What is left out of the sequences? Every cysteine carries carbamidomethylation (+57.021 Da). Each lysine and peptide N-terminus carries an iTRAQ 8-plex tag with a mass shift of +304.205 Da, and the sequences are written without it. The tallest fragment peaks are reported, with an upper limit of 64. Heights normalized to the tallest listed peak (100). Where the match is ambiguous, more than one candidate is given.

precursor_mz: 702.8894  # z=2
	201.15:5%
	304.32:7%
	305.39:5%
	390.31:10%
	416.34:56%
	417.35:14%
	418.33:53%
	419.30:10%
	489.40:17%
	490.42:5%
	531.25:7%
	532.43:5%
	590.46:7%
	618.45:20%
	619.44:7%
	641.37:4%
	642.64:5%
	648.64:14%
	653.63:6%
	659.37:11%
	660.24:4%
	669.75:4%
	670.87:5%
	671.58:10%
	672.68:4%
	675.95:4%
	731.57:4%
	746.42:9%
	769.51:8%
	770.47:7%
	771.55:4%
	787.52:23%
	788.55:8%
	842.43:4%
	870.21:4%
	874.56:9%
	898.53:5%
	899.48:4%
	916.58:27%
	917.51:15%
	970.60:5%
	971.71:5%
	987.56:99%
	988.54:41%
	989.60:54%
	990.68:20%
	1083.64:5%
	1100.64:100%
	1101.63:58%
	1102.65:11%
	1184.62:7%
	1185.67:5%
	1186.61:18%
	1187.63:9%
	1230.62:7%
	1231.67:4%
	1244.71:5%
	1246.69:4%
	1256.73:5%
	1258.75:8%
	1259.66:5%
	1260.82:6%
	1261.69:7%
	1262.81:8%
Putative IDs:
1) LAEQQDLQR (0.99)
PTMs: only the fixed ones
Formula: C52[13C]7H101N18[15N]O20
Precursor mass error: -2.3 ppm
Share of listed intensity explained: 60%
Bonds covered: 7 of 8
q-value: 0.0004
Source protein: Nesprin-2 (Syne2, A0A8I5ZNW6)
Precursor neutral mass: 1403.764 Da
Assignments: 416.34 = y3; 531.25 = y4; 659.37 = y5; 787.52 = y6; 916.58 = y7; 987.56 = y8; 418.33 = b1; 489.40 = b2; 618.45 = b3; 746.42 = b4; 874.56 = b5; 989.60 = b6; 1230.62 = b8; 641.37 = y5-H2O; 769.51 = y6-H2O; 898.53 = y7-H2O; 970.60 = y8-NH3; 390.31 = a1; 590.46 = a3; 417.35 = y3 13C; 419.30 = b1 13C; 490.42 = b2 13C; 619.44 = b3 13C; 660.24 = y5 13C; 788.55 = y6 13C; 917.51 = y7 13C; 988.54 = y8 13C; 990.68 = b6 13C; 1231.67 = b8 13C

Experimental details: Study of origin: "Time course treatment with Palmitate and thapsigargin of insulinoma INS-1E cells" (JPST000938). Sampled organism(s): Rattus rattus. Sample conditions: material: INS-1E insulinoma cells; strain: INS-1E. The peptides result from digestion with trypsin. How were the spectra acquired? On LTQ Orbitrap Velos, using CID. Low-resolution MS/MS; allow 0.5 m/z on fragment masses.